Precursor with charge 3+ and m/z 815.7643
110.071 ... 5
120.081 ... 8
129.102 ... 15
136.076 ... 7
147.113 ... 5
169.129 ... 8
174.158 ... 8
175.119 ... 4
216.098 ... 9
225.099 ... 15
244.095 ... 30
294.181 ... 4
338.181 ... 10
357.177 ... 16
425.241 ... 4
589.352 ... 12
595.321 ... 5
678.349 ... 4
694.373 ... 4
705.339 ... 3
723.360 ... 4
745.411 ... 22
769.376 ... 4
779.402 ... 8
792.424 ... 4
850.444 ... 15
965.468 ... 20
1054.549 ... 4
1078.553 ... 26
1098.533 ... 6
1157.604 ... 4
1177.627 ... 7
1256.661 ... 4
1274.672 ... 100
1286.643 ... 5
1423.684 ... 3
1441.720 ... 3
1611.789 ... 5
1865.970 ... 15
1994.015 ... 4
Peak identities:
1865.970	y18
129.102	y1-H2O
225.099	b2
338.181	b3
120.081	immonium F
1286.643	y12
110.071	immonium H
147.113	y1
1157.604	y11
792.424	y8
294.181	y2
1054.549	y20(2+)
Proposed sequence: SHLLEPANALIEHDLAAAGVEFK (90%)
Elemental formula: C110H173N29O34
Monoisotopic mass: 2444.2700 Da
Mass error: +0.4 ppm
Intensity explained: 21%
Cleavages seen: 8 of 22
Precursor neutral mass: 2444.271 Da
Peptide ends: one end was not made by the enzyme
Stretches of unproven order: S1-H2, L4-E5, P6-I11, H13-L15, A16-E21

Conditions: The digesting enzyme was trypsin.